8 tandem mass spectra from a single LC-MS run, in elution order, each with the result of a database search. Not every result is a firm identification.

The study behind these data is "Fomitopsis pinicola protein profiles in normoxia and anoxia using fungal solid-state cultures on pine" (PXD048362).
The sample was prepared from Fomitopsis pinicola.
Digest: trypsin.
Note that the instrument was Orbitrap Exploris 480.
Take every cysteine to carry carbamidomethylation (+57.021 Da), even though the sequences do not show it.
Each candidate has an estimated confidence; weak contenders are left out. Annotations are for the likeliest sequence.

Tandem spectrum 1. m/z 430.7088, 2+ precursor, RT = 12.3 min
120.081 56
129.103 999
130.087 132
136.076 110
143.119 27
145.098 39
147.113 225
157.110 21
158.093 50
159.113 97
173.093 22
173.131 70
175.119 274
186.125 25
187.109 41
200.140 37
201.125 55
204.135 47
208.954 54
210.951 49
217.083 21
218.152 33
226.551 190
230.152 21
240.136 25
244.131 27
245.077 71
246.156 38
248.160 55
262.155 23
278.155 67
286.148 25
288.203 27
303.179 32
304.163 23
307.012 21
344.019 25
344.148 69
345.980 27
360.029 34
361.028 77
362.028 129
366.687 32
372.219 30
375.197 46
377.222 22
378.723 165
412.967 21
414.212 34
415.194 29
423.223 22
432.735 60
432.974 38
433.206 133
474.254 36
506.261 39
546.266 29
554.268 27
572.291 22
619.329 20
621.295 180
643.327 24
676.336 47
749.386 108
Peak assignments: none made
Suggested sequence: unidentified
Observed mass: 859.403 Da

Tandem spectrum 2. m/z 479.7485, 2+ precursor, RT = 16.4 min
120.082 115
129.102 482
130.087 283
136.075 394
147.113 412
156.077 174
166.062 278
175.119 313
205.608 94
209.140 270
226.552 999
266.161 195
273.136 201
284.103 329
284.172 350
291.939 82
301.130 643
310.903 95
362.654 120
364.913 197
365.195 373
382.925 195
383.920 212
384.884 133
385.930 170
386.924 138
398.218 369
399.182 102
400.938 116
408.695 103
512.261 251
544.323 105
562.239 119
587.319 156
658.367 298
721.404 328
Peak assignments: 147.113 y1 +K, 284.172 y2 +H, 544.323 y4 +FL, 658.367 y5 +N, 398.218 y6^2 +H, 301.130 b2 +YH, 562.239 b4 +NF, 129.102 y1-H2O, 130.087 y1-NH3, 266.161 y2-H2O, 273.136 a2, 512.261 int HNFL, 120.082 immonium F, 136.075 immonium Y
Suggested sequence: YHNFLHK
Conf.: 0.95
PTMs: none
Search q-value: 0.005
Observed mass: 957.482 Da

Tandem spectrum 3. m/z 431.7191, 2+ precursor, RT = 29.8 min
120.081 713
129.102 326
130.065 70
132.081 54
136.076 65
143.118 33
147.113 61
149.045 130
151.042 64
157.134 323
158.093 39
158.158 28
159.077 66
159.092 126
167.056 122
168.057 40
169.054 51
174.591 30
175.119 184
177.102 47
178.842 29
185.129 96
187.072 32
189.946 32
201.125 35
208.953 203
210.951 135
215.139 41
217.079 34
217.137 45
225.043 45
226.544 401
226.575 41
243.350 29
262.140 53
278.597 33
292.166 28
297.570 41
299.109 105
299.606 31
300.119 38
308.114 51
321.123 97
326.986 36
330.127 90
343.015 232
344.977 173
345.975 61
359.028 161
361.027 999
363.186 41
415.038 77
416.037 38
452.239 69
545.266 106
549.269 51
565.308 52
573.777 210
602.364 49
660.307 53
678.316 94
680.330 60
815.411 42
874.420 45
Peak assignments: 147.113 y1 +K, 363.186 y3 +SE, 549.269 y4 +W, 678.316 y5 +E, 185.129 b2 +AL, 129.102 y1-H2O, 660.307 y5-H2O, 157.134 a2, 159.092 immonium W
Suggested sequence: ALEWSEK
Conf.: 0.45
Observed mass: 861.424 Da

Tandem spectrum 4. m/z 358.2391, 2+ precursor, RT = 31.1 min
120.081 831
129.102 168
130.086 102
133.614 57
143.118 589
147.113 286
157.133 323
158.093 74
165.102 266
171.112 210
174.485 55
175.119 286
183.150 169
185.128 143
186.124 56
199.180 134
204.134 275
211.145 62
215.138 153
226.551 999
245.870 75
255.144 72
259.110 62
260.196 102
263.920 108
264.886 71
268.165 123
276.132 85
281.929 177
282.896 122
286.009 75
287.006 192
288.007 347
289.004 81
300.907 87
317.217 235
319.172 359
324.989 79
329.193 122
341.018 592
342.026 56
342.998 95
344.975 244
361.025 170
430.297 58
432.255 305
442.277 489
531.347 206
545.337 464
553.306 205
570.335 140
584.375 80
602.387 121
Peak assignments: 147.113 y1 +K, 204.134 y2 +G, 317.217 y3 +I, 430.297 y4 +L, 531.347 y5 +T, 602.387 y6 +A, 185.128 b2 +LA, 129.102 y1-H2O, 130.086 y1-NH3, 186.124 y2-H2O, 584.375 y6-H2O, 268.165 b3-H2O, 157.133 a2
Suggested sequence: LATLIGK
Conf.: 0.95
PTMs: none
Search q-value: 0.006
Observed mass: 714.464 Da

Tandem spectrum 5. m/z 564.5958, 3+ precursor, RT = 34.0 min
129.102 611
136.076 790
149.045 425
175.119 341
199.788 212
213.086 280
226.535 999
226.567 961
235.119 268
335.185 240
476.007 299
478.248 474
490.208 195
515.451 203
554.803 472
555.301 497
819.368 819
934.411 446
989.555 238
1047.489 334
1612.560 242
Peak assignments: 175.119 y1 +R, 478.248 y4 +AMT, 819.368 y7 +PDE, 934.411 y8 +D, 1047.489 y9 +I
Suggested sequence: LGGCEKIDPDEAMTR
Conf.: 0.90
PTMs: only the fixed ones
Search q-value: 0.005
Observed mass: 1690.766 Da

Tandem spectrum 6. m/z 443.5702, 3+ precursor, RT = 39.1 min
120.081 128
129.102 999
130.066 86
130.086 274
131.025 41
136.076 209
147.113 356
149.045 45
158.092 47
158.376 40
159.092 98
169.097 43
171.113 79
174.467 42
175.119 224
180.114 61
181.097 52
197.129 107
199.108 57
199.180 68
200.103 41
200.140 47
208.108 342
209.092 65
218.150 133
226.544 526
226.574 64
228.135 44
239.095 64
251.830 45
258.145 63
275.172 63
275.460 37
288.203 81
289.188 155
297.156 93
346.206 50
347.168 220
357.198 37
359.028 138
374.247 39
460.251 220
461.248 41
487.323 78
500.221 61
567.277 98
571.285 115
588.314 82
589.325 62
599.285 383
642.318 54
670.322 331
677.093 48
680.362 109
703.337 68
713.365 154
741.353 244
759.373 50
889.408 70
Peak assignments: 175.119 y1 +R, 347.168 y3 +GD, 460.251 y4 +L, 588.314 y5 +Q, 703.337 y6 +D, 889.408 y7 +W, 158.092 y1-NH3, 571.285 y5-NH3, 159.092 immonium W
Suggested sequence: LKPTWDQLGDR
Conf.: 0.90
PTMs: none
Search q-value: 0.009
Observed mass: 1327.689 Da

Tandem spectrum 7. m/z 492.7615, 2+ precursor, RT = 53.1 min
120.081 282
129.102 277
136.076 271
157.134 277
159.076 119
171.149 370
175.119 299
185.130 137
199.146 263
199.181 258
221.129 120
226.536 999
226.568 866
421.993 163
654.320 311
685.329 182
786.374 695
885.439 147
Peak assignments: none made
Suggested sequence: no confident match
Observed mass: 983.508 Da

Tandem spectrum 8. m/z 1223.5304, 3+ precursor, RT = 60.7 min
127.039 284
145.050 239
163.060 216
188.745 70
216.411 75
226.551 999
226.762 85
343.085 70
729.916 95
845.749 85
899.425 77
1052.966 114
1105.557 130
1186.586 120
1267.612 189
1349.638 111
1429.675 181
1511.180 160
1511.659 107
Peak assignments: none made
Suggested sequence: unknown
Observed mass: 3667.569 Da